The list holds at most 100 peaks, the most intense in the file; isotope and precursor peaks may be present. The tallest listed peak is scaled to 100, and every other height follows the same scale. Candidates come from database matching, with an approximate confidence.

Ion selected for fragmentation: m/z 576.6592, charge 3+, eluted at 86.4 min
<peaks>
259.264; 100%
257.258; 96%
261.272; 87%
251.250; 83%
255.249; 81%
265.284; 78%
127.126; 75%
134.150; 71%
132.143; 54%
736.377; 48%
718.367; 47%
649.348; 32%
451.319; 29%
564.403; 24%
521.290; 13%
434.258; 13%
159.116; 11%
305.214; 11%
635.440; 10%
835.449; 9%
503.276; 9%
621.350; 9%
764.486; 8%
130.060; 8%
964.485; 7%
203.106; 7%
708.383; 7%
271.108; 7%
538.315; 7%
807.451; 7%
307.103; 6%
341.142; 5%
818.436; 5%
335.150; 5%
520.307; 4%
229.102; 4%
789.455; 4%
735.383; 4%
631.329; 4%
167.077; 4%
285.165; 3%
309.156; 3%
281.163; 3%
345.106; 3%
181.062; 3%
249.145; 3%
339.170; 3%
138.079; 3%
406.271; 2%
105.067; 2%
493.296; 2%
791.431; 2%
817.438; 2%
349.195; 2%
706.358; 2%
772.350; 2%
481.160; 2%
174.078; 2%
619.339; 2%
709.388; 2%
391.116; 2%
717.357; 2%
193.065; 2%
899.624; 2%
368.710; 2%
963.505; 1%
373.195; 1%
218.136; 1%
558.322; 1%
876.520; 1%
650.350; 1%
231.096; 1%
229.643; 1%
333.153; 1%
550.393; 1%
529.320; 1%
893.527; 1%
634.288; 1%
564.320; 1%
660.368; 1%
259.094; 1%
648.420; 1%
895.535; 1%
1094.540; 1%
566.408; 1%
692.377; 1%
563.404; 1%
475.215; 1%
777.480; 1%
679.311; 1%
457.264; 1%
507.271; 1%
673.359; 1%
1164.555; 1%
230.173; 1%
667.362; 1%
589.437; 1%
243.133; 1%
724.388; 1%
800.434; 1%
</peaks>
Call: (+304.21)-ESQSVEEALK(+304.21) [very high]
Modified residues: a TMTpro tag on the N-terminus and a TMTpro tag on K10
Calculated monoisotopic mass: 1726.9598 Da
Precursor mass error: -2.3 ppm
Matched intensity: 42%
Cleavages seen: 9 of 9
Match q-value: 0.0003
Peak assignments:
451.319,y1+ +K(+304.21)
564.403,y2+ +L
635.440,y3+ +A
764.486,y4+ +E
893.527,y5+ +E
434.258,b1+ +(+304.21)-E
521.290,b2+ +S
649.348,b3+ +Q
736.377,b4+ +S
835.449,b5+ +V
964.485,b6+ +E
1164.555,b8+ +EA
503.276,b2-H2O+
631.329,b3-H2O+
718.367,b4-H2O+
817.438,b5-H2O+
493.296,a2+
621.350,a3+
708.383,a4+
807.451,a5+
305.214,intact tag
127.126,reporter ion
132.143,reporter ion
134.150,reporter ion
650.350,b3+ iso1
709.388,a4+ iso1

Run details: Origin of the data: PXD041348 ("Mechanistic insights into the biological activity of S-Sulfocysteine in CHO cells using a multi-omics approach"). Organism: Cricetulus griseus. Conditions of this sample: run type: fraction series; strain: CHO-K1 GS; material: cells; extract: tryptic peptides, high pH reversed-phase fraction; fraction: fraction 1. Proteolysis: trypsin. The instrument was timsTOF Pro.